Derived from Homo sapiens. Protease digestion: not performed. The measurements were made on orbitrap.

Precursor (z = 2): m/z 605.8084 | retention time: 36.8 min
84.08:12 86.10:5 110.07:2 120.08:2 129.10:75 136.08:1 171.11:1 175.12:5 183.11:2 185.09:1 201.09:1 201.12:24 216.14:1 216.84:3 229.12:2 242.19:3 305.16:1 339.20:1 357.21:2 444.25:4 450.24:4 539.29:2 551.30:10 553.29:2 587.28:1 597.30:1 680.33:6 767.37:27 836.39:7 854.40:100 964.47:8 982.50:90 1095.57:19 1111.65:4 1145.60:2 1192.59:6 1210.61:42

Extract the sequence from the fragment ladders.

The precursor's neutral mass is 1209.602 Da, given m/z 605.8084 and charge 2+.

Reading the y ions from the C-terminus, with water plus a proton (19.018) as the start:
y1 175.12: +156.10 = R
y(n) 450.24: +275.12 = a gap that may be F + Q, or K + M(+15.99) (this step gives no order)
y(n) 551.30: +101.06 = T
y(n) 680.33: +129.03 = E
y(n) 767.37: +87.04 = S
y(n) 854.40: +87.03 = S
y(n) 982.50: +128.10 = K
y(n) 1095.57: +113.07 = L/I
Beyond the last y ion, up to the whole peptide (MH+): 115.04 = D

Start at 1.007 (a proton) and follow the b series from the N-terminus:
b2 229.12: +228.11 = a gap that may be D + L/I, or E + V, or M + P (this step gives no order)
b3 357.21: +128.09 = K
b4 444.25: +87.04 = S

What the steps support is DLKSSET<gap 275.12>R; they leave the rest open. Any L could be I.

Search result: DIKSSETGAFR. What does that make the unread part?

Gap 275.12 -> GAF (275.127)
Total: 1209.599 Da calculated, 1209.602 Da from the precursor.

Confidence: confident
Fragment assignments:
m/z 175.12: y1
m/z 450.24: y4
m/z 551.30: y5
m/z 680.33: y6
m/z 767.37: y7
m/z 854.40: y8
m/z 982.50: y9
m/z 1095.57: y10
m/z 229.12: b2
m/z 357.21: b3
m/z 444.25: b4
m/z 305.16: y2-17
m/z 836.39: y8-18
m/z 964.47: y9-18
m/z 539.29: y10-18^2
m/z 339.20: b3-18
m/z 201.12: a2
m/z 597.30: precursor-17^2
m/z 1210.61: precursor
m/z 216.14: internal-KS
m/z 242.19: internal-IK
m/z 84.08: immonium K-17
m/z 86.10: immonium L/I
m/z 120.08: immonium F